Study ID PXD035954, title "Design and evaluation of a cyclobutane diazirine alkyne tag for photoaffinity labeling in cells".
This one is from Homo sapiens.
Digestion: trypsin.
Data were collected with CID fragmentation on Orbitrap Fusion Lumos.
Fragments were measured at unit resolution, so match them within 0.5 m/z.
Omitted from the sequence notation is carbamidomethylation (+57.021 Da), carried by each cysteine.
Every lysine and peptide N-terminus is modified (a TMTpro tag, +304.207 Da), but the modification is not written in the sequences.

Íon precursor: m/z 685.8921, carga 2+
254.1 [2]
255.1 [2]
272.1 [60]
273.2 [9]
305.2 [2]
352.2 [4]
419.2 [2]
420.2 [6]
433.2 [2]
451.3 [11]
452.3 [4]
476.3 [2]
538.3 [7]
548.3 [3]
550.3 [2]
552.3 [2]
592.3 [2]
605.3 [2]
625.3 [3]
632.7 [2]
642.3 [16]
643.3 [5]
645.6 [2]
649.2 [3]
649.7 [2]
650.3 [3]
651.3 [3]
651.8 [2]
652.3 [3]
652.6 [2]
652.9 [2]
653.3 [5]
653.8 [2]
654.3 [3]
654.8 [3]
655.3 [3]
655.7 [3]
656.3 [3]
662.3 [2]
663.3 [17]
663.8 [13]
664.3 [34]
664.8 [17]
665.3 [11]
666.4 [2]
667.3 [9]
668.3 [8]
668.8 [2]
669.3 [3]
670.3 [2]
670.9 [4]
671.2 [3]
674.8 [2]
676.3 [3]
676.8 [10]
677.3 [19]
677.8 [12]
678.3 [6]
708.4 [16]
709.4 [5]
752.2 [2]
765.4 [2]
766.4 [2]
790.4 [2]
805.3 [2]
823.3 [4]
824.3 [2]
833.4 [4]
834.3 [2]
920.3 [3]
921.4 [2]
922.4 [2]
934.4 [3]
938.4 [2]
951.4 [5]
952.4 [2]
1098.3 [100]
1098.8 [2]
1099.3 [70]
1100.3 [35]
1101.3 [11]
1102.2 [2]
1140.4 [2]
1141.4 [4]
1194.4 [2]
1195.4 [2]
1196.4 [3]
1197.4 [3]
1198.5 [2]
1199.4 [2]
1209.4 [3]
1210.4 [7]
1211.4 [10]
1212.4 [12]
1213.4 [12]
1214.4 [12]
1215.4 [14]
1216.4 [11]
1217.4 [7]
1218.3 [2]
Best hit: NEDGSLK - very likely
Modifications: only the fixed ones; Calculated monoisotopic mass: 1369.7698 Da; Matched intensity: 12%; Cleavages seen: 4 of 6; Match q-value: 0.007; Organism: Homo sapiens; Neutral mass: 1369.770 Da
Peak identities: 451.3 [y1], 452.3 [y1 13C], 548.3 [b2], 651.3 [y3], 663.3 [b3], 676.8 [precursor-H2O++], 677.8 [precursor-NH3++], 708.4 [y4], 709.4 [y4 13C], 823.3 [y5], 824.3 [y5 13C], 920.3 [b6], 921.4 [b6 13C], 934.4 [y6-H2O]